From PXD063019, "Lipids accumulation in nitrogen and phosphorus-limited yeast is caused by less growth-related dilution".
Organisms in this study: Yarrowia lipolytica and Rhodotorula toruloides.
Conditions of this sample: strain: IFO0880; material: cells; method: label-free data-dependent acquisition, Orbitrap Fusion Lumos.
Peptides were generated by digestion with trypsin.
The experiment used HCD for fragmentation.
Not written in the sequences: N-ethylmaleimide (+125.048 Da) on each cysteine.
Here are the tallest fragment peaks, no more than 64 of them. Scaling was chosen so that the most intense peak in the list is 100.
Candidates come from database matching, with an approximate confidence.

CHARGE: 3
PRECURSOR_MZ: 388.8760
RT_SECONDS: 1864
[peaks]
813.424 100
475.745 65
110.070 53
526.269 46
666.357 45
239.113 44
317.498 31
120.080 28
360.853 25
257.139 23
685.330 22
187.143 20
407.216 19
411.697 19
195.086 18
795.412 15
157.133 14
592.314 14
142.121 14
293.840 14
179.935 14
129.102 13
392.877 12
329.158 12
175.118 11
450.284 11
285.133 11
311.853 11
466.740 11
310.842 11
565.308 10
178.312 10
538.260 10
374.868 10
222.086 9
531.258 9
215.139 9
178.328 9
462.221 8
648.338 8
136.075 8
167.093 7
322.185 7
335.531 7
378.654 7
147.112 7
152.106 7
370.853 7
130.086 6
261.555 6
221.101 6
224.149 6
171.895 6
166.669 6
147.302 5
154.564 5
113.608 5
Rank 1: LTHFTDRFK
Conf.: near certain
Not ruled out: none
Calculated mass: 1163.6087 Da | Error: -2.2 ppm | Matched intensity: 61% | Bonds covered: 7 of 8 | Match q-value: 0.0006 | Stretches of unproven order: R7-F8
Fragment annotation: y6 at 813.424, y7^2+ at 475.745, imm. H at 110.070, y8^2+ at 526.269, y5 at 666.357, internal-TH at 239.113, y7^3+ at 317.498, imm. F at 120.080, internal-HF-CO at 257.139, a2 at 187.143, y6^2+ at 407.216, y6-H2O at 795.412, y1-H2O at 129.102, y3 at 450.284, internal-HF at 285.133, y7-H2O^2+ at 466.740, y4 at 565.308, b2 at 215.139, y1 at 147.112, y1-NH3 at 130.086, internal-TH-H2O at 221.101